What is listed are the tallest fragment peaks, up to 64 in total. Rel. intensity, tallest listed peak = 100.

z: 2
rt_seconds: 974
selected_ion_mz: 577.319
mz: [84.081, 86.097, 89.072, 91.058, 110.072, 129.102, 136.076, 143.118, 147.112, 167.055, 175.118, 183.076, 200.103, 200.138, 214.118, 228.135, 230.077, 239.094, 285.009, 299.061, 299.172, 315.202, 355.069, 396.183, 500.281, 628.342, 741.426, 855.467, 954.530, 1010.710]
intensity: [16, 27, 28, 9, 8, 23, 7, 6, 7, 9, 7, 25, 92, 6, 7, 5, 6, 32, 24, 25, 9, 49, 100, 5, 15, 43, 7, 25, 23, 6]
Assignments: 84.081 Imm-K-NH3; 86.097 Imm-L/I; 129.102 y1-H2O; 147.112 y1; 183.076 b2-NH3; 200.103 b2; 200.138 y2-H2O; 214.118 internal VN; 228.135 internal QV; 299.172 b3; 315.202 y3; 396.183 b4-NH3; 500.281 y5; 628.342 y7; 741.426 y8; 855.467 y9; 954.530 y10
Top candidate: AQVNIGAGQPAK
Probability correct: 99%
Next best: none close
Explained intensity: 59%
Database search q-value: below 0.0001
Protein's organism: Caulobacter vibrioides
Observed mass: 1152.623 Da
Order not fixed by the main ion series: A1-Q2, G6-A7, G8-Q9, P10-A11

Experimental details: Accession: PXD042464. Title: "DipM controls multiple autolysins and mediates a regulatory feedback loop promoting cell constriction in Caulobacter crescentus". Sample species: Caulobacter vibrioides. Experimental condition: strain: NA1000 derivative; material: cells; extract: anti-FLAG co-immunoprecipitation after formaldehyde crosslinking. enzyme=trypsin. Measured on Q Exactive Plus (HCD).